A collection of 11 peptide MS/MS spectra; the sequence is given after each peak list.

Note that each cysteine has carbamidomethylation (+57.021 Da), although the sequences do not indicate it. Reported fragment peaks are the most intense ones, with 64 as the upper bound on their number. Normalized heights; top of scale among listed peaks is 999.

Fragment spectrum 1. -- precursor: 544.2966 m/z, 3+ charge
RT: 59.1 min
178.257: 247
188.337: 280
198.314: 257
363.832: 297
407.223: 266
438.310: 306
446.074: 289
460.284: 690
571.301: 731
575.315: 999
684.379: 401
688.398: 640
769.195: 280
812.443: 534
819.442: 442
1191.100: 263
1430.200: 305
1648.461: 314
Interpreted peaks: y4 at 460.28 | y5 +D at 575.32 | y6 +L at 688.40 | y7 +M at 819.44 | b5 at 571.30 | b6 +L at 684.38 | b7 +Q at 812.44
Candidates, best first:
1) M(+15.99)RPGLLQMLDTLAR | 0.90

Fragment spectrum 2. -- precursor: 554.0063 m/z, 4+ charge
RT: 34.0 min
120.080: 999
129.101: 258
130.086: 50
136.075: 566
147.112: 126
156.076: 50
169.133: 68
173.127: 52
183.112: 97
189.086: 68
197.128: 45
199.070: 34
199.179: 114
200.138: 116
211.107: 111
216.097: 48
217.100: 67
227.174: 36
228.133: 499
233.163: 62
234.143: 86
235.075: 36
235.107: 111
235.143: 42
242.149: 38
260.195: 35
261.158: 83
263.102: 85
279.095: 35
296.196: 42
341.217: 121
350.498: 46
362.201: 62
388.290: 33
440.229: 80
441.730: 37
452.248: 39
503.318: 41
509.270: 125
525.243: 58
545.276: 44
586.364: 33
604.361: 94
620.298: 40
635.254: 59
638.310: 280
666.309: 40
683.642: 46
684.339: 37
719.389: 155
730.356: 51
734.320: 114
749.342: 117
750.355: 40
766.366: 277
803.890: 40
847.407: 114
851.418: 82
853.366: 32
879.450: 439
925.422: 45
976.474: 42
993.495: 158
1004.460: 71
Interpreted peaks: y1 +K at 147.11 | y2 +I at 260.20 | y3 +K at 388.29 | y4 +D at 503.32 | y5 +T at 604.36 | y6 +D at 719.39 | y7²⁺ +Y at 441.73 | y11²⁺ at 666.31 | y12²⁺ +K at 730.36 | y13²⁺ +F at 803.89 | y15²⁺ +NE at 925.42 | b2 +FD at 263.10 | y1-H2O at 129.10 | y1-NH3 at 130.09 | y5-H2O at 586.36 | a2 at 235.11 | immonium F at 120.08 | immonium Y at 136.08
Candidates, best first:
1) FDTNEFKYDGNYDTDKIK | 0.99

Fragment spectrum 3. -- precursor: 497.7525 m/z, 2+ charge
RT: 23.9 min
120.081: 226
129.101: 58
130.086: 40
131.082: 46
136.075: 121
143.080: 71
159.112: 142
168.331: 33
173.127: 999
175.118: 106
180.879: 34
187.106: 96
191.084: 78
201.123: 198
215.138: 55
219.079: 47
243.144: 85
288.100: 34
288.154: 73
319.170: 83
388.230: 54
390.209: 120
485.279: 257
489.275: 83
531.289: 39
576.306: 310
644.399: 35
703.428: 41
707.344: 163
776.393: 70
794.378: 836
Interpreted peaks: y1 +R at 175.12 | y3 +GS at 319.17 | y4 +A at 390.21 | y5 +V at 489.28 | y6 +S at 576.31 | y7 +M at 707.34 | y8 +S at 794.38 | b2 +SI at 201.12 | b3 +S at 288.15 | a2 at 173.13 | SV-CO internal at 159.11 | SV internal at 187.11 | SM-CO internal at 191.08 | SM internal at 219.08
Candidates, best first:
1) SISMSVAGSR | 0.99

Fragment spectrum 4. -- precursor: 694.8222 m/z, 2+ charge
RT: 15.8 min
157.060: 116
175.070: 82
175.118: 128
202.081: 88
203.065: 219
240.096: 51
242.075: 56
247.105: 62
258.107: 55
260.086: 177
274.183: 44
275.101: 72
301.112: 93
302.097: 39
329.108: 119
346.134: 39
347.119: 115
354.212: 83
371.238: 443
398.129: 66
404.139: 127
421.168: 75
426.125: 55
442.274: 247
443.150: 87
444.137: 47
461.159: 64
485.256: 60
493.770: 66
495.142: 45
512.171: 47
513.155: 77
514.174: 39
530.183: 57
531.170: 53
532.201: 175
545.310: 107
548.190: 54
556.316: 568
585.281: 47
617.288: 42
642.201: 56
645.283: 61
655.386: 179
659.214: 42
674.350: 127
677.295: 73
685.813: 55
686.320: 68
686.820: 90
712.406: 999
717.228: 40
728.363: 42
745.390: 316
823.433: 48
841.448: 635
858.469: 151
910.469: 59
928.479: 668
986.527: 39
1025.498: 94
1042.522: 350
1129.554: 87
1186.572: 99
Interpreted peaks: y1 +R at 175.12 | y2 +V at 274.18 | y3 +P at 371.24 | y4 +A at 442.27 | y5 +N at 556.32 | y6 +V at 655.39 | y7 +G at 712.41 | y8 +E at 841.45 | y9 +S at 928.48 | y10 +N at 1042.52 | y11 +S at 1129.55 | y12 +G at 1186.57 | b2 +SD at 203.07 | b3 +G at 260.09 | b4 +S at 347.12 | b5 +N at 461.16 | b6 +S at 548.19 | y3-NH3 at 354.21 | y8-H2O at 823.43 | y9-H2O at 910.47 | y10-NH3 at 1025.50 | y12-NH3²⁺ at 585.28 | b3-H2O at 242.08 | b4-H2O at 329.11 | b5-H2O at 443.15 | b5-NH3 at 444.14 | b6-H2O at 530.18 | b6-NH3 at 531.17 | b8-NH3 at 717.23 | a2 at 175.07 | precursor-H2O²⁺ at 685.81 | SN internal at 202.08 | GSNS internal at 346.13 | precursor-H2O²⁺ iso1 at 686.32 | precursor-H2O²⁺ iso2 at 686.82
Candidates, best first:
1) SDGSNSEGVNAPVR | 0.99

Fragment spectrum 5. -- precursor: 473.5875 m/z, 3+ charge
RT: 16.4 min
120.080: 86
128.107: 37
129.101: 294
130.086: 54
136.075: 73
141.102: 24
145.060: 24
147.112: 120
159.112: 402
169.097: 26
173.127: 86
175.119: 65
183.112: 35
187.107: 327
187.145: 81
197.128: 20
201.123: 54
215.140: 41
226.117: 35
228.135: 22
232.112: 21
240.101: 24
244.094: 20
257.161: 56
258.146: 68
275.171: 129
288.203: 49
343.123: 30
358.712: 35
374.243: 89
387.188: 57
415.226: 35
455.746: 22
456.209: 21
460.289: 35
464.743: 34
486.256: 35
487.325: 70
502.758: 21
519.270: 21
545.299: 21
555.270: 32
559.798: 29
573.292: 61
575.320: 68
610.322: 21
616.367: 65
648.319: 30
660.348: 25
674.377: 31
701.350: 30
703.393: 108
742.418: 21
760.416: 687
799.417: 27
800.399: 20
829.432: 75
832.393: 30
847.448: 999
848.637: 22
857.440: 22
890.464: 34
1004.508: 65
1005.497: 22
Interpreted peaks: y1 +K at 147.11 | y5 at 460.29 | y6 +D at 575.32 | y7 +V at 674.38 | y9 +ES at 890.46 | y10 +N at 1004.51 | y10²⁺ at 502.76 | y13²⁺ +TTL at 660.35 | b2 +VT at 201.12 | y1-H2O at 129.10 | y1-NH3 at 130.09 | b2-H2O at 183.11 | a2 at 173.13
Candidates, best first:
1) VTTLNESVDGAGKK | 0.90

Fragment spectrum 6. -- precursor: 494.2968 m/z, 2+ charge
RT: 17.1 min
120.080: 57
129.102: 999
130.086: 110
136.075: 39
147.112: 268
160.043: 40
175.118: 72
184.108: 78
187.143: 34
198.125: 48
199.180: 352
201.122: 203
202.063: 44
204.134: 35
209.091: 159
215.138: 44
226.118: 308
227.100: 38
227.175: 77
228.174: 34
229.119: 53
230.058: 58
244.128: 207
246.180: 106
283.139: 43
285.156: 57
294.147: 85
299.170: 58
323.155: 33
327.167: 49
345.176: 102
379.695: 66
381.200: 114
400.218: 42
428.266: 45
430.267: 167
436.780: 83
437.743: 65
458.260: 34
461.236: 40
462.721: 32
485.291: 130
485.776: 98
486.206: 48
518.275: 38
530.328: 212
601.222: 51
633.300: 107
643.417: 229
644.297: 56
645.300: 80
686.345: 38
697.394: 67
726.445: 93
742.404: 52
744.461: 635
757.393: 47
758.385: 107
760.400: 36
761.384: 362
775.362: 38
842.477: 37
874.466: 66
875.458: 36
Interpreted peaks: y1 +K at 147.11 | y2 +V at 246.18 | y5 +GQV at 530.33 | y6 +L at 643.42 | y7 +T at 744.46 | y8²⁺ +K at 436.78 | b2 +DK at 244.13 | b3 +T at 345.18 | b4 +L at 458.26 | b7 +GQV at 742.40 | y1-H2O at 129.10 | y1-NH3 at 130.09 | y7-H2O at 726.45 | y8-NH3²⁺ at 428.27 | b2-H2O at 226.12 | b2-NH3 at 227.10 | b3-H2O at 327.17 | a4 at 430.27 | precursor-H2O²⁺ at 485.29 | precursor-NH3²⁺ at 485.78 | GQV internal at 285.16 | LGQ internal at 299.17 | TLGQ internal at 400.22
Candidates, best first:
1) DKTLGQVVK | 0.99

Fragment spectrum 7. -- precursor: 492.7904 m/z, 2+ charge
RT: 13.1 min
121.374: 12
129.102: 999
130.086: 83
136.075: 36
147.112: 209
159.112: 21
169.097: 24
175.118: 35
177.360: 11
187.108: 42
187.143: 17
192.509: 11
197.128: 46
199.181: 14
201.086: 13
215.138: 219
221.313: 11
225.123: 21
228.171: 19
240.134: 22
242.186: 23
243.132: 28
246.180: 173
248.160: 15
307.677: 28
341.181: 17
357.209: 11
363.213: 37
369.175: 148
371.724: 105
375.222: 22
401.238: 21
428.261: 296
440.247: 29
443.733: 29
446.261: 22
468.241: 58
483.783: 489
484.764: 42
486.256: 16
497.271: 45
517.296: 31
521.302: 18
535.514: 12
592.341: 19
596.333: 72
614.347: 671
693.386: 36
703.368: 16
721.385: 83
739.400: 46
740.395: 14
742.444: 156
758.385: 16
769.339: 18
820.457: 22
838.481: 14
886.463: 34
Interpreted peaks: y1 +K at 147.11 | y2 +V at 246.18 | y3 +E at 375.22 | y4 +A at 446.26 | y5 +A at 517.30 | y6 +P at 614.35 | y6²⁺ at 307.68 | y7 +K at 742.44 | y7²⁺ at 371.72 | y8²⁺ +I at 428.26 | b2 +EI at 243.13 | b7 at 739.40 | y1-H2O at 129.10 | y1-NH3 at 130.09 | y2-H2O at 228.17 | y3-H2O at 357.21 | y6-H2O at 596.33 | y7-NH3²⁺ at 363.21 | b2-H2O at 225.12 | b5-H2O at 521.30 | b6-H2O at 592.34 | b7-H2O at 721.39 | b8-H2O at 820.46 | a2 at 215.14 | precursor-H2O²⁺ at 483.78 | PA internal at 169.10 | AE internal at 201.09 | PAA internal at 240.13 | IK internal at 242.19 | PAAE internal at 369.18 | PAAEV internal at 468.24
Candidates, best first:
1) EIKPAAEVK | 0.99

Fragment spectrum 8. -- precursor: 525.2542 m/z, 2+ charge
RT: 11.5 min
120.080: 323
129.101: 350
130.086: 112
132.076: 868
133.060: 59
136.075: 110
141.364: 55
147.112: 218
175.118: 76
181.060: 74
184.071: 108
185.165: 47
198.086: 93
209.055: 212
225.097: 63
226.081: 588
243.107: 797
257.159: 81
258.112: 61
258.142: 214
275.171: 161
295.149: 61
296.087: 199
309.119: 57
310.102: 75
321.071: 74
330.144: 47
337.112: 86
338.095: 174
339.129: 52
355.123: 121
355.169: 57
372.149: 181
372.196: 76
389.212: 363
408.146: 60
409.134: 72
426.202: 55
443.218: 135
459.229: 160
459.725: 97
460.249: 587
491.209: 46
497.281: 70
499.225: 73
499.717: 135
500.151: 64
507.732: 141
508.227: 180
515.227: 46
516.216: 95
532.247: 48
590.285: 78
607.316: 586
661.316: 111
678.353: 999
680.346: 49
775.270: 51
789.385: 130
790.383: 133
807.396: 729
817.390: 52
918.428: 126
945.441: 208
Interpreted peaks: y1 +K at 147.11 | y2 +Q at 275.17 | y3 +N at 389.21 | y4 +A at 460.25 | y5 +F at 607.32 | y6 +A at 678.35 | y7 +E at 807.40 | b2 +NQ at 243.11 | b3 +E at 372.15 | y1-H2O at 129.10 | y1-NH3 at 130.09 | y2-H2O at 257.16 | y2-NH3 at 258.14 | y4-NH3 at 443.22 | y5-NH3 at 590.29 | y7-H2O at 789.39 | y8-NH3 at 918.43 | y8-H2O²⁺ at 459.23 | b2-H2O at 225.10 | b2-NH3 at 226.08 | b3-NH3 at 355.12 | immonium F at 120.08 | y7-H2O iso1 at 790.38
Candidates, best first:
1) NQEAFANQK | 0.99

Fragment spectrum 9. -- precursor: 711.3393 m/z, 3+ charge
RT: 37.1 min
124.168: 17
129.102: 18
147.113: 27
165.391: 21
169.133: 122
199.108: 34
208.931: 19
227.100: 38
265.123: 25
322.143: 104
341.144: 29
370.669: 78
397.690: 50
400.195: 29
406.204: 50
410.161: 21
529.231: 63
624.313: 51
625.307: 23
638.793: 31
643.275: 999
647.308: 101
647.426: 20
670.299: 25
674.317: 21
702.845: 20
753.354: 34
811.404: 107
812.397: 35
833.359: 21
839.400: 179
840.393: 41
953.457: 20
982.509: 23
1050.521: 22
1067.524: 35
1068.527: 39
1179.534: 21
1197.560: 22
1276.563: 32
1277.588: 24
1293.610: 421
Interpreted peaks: y1 +K at 147.11 | y4 +YWQ at 624.31 | y5 +E at 753.35 | y7 +SL at 953.46 | y8 +N at 1067.52 | y10 +PE at 1293.61 | y10²⁺ at 647.31 | b3 +RNE at 400.20 | b4 +E at 529.23 | b4²⁺ at 265.12 | b5 +N at 643.28 | b5²⁺ at 322.14 | b6²⁺ +P at 370.67 | b7 +V at 839.40 | b10 +PEN at 1179.53 | y1-H2O at 129.10 | y10-NH3 at 1276.56 | y10-NH3²⁺ at 638.79 | a7 at 811.40 | PE-CO internal at 199.11 | PE internal at 227.10 | ENP internal at 341.14 | PENSLE internal at 670.30 | y8 iso1 at 1068.53
Candidates, best first:
1) RNEENPVPENSLEYWQK | 0.99

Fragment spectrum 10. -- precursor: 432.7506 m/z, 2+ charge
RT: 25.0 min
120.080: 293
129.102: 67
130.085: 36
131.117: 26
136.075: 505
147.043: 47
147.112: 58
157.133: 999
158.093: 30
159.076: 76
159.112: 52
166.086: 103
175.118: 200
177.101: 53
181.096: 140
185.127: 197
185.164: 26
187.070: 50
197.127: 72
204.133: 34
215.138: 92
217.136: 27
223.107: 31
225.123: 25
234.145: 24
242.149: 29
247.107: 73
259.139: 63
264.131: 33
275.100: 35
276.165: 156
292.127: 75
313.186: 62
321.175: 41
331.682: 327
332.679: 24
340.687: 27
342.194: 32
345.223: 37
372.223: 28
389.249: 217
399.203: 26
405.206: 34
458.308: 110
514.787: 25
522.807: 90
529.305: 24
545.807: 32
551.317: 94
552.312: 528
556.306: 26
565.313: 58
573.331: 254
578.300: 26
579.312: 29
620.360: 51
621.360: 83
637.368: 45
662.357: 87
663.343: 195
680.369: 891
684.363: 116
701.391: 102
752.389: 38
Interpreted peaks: y1 +R at 175.12 | y2 +T at 276.17 | y3 +L at 389.25 | y4 +Y at 552.31 | y5 +Q at 680.37 | y5²⁺ at 340.69 | b2 +AI at 185.13 | b3 +Q at 313.19 | y1-NH3 at 158.09 | y2-NH3 at 259.14 | y3-NH3 at 372.22 | y5-H2O at 662.36 | y5-NH3 at 663.34 | y5-H2O²⁺ at 331.68 | a2 at 157.13 | LT-H2O internal at 197.13 | LT internal at 215.14 | IQ internal at 242.15 | QY-CO internal at 264.13 | QY internal at 292.13 | immonium Y at 136.08
Candidates, best first:
1) AIQYLTR | 0.99

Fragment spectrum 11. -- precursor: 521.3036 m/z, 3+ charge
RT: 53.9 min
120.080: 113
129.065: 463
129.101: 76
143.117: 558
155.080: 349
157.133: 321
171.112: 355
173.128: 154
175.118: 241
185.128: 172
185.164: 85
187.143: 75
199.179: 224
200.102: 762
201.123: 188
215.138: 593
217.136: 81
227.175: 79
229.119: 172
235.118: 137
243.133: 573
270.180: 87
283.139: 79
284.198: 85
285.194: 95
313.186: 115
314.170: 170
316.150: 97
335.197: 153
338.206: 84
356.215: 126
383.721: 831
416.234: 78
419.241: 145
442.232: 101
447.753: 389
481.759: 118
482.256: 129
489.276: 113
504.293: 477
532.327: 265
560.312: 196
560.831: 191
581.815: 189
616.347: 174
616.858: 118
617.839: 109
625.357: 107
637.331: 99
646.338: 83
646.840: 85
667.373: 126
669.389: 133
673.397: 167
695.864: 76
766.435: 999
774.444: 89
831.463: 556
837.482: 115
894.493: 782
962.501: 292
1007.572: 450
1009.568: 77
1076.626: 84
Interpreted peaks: y1 +R at 175.12 | y3 +LM at 419.24 | y4 +L at 532.33 | y5 +H at 669.39 | y5²⁺ at 335.20 | y6 +P at 766.44 | y6²⁺ at 383.72 | y7 +A at 837.48 | y8 +G at 894.49 | y8²⁺ at 447.75 | y9 +L at 1007.57 | y9²⁺ at 504.29 | y10²⁺ +I at 560.83 | y11²⁺ +E at 625.36 | b2 +GA at 129.07 | b3 +A at 200.10 | b4 +L at 313.19 | b5 +E at 442.23 | y11-H2O²⁺ at 616.35 | LG-CO internal at 143.12 | AL-CO internal at 157.13 | LG internal at 171.11 | AL internal at 185.13 | IL-CO internal at 199.18 | LE-CO internal at 215.14 | IL internal at 227.18 | PH internal at 235.12 | LE internal at 243.13 | ILG internal at 284.20 | ALE internal at 314.17 | LEI-H2O internal at 338.21 | LEI internal at 356.22
Candidates, best first:
1) GAALEILGAPHLLMR | 0.90

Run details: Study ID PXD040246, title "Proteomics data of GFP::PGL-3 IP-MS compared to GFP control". Sample origin: Caenorhabditis elegans. Sample conditions: material: embryos; treatment: heat stress (26 °C); extract: GFP-Trap immunoprecipitation. The sample was digested using trypsin. The spectra come from Orbitrap Exploris 480, and fragmentation was by HCD.